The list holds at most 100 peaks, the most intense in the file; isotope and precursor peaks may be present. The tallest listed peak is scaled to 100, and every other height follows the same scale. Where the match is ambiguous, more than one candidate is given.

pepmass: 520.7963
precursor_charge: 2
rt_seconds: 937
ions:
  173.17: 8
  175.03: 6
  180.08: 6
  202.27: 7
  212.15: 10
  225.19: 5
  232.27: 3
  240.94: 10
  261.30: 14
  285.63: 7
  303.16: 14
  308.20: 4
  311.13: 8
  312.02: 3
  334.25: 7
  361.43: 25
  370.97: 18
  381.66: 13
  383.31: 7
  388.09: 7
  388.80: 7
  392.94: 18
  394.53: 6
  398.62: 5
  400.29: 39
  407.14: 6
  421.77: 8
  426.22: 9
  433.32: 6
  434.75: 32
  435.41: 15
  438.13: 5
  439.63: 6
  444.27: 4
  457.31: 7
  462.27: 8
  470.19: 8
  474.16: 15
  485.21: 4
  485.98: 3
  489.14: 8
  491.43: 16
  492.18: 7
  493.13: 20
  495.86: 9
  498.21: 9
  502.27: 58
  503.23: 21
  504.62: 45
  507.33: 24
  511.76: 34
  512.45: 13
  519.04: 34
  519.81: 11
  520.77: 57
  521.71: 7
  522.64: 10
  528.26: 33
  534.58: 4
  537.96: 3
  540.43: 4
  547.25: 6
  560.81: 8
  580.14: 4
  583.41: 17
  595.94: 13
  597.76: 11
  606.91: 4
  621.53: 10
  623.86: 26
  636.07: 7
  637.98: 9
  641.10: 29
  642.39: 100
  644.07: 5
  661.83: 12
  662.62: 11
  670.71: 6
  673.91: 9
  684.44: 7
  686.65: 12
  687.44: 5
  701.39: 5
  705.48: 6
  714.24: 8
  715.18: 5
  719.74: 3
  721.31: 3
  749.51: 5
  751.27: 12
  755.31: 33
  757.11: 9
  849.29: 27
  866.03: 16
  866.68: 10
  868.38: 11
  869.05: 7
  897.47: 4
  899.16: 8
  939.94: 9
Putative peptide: TAILNQPQR
Estimated confidence: secure, 99%
Alternatives: nothing close
PTMs: none | Molecular formula: C44H77N15O14 | Calculated mass: 1039.5774 Da | Precursor error: +0.6 ppm | Bond coverage: 7 of 8 | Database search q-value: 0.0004 | From protein: Phosphoglycerate dehydrogenase-like enzyme (C8U37_10180, A0A2T5IQY6) | Taxon: Trichococcus patagoniensis | Measured neutral mass: 1039.578 Da | Order not shown by the fragments: T1-A2
Annotated peaks: 642.39 -> y5 | 400.29 -> y3 | 511.76 -> precursor-H2O^2 | 755.31 -> y6 | 528.26 -> y4 | 434.75 -> y7^2 | 303.16 -> y2 | 868.38 -> y7 | 173.17 -> b2 | 175.03 -> y1 | 721.31 -> b7-NH3

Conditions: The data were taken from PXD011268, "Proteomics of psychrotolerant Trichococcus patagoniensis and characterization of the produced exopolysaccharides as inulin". Organism: Trichococcus patagoniensis. Sample details: strain: DSM 18806T; material: cells; treatment: growth at 30 °C; extract: French press lysate, in-gel tryptic digest; fraction: gel slice c. Digest: trypsin. Precursors were fragmented using CID; instrument: LTQ Orbitrap. Fragment m/z values are accurate only to about 0.5.